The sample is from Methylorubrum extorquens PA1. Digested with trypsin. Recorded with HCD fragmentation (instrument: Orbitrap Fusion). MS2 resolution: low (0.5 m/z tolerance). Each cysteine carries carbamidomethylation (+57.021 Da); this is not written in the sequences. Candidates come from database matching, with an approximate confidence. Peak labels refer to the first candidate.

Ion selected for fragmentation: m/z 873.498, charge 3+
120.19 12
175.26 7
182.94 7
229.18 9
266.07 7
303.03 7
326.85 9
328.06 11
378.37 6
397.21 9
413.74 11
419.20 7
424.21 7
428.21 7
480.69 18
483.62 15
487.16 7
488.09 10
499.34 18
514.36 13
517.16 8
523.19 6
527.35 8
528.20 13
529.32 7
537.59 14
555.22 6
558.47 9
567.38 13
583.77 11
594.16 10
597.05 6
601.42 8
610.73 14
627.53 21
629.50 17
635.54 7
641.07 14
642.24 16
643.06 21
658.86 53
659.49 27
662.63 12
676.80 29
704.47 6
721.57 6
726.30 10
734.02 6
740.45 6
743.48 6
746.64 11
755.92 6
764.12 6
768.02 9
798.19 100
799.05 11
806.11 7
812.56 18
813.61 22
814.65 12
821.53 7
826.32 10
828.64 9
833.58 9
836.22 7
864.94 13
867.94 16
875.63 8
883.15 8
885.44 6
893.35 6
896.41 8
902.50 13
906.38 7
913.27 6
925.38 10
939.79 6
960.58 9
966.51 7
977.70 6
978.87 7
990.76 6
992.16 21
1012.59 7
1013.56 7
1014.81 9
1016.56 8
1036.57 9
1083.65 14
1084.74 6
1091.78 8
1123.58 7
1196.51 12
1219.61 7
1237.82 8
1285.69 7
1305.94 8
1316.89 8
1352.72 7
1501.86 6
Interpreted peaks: y1 = 175.26 | y2-NH3 = 229.18 | y6 = 558.47 | y7 = 629.50 | b6-H2O = 635.54 | b13 2+ = 641.07 | b14 2+ = 676.80 | y9 = 813.61 | y9 isotope = 814.65 | b9 = 966.51 | y11 = 1012.59 | y12 = 1083.65 | y12 isotope = 1084.74
Peptide: RLGLVNDVVEAGGALAAAQALAAGIAAR, probability 0.90
Molecular formula: C113H196N36O35
Calculated mass: 2617.4664 Da
Explained intensity: 14%
Bonds covered: 9 of 27
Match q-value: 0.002
Residues whose order the peaks leave open: R1-V9, E10-G13, L15-A16, A18-Q19, A20-L21, A23-A27